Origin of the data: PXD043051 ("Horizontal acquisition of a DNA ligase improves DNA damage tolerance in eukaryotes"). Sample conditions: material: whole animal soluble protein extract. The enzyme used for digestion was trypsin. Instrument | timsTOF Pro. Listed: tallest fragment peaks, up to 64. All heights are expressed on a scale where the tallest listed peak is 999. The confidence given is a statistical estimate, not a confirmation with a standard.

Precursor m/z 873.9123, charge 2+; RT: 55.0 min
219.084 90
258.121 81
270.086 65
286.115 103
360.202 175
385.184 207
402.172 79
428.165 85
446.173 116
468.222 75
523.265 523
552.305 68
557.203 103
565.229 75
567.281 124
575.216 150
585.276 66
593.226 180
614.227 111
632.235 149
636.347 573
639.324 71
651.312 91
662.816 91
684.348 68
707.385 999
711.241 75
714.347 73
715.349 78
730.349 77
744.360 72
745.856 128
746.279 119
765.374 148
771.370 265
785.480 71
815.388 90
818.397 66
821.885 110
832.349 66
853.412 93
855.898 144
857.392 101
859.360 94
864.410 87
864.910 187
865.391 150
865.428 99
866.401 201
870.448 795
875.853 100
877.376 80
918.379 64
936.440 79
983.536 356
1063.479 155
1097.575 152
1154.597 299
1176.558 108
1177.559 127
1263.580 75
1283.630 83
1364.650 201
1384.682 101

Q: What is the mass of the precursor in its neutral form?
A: 1745.810 Da; that is (m/z − 1.00728) times 2.

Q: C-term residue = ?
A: That is arginine (R).

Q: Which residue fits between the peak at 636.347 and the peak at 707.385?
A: Gap: 71.038 | Match: alanine (A) | Residue mass: 71.037

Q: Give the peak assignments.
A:
mz,ion
360.20,y3
523.27,y4
636.35,y5
707.39,y6
870.45,y7
983.54,y8
1097.58,y9
1154.60,y10
1283.63,y11
1384.68,y12
219.08,b2
593.23,b6
877.38,b9
853.41,y7-NH3
821.89,y15-NH3^2+
446.17,b5-H2O
575.22,b6-H2O
632.24,b7-H2O
746.28,b8-H2O
859.36,b9-H2O
565.23,a6
864.91,parent-H2O^2+
865.39,parent-NH3^2+

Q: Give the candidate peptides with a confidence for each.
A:
1. SMGSTEGNLYALYNAR - 99%

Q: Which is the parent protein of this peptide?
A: Histidine decarboxylase (EDS130_LOCUS44128, A0A815SFA2, Adineta ricciae), residues 139 to 154.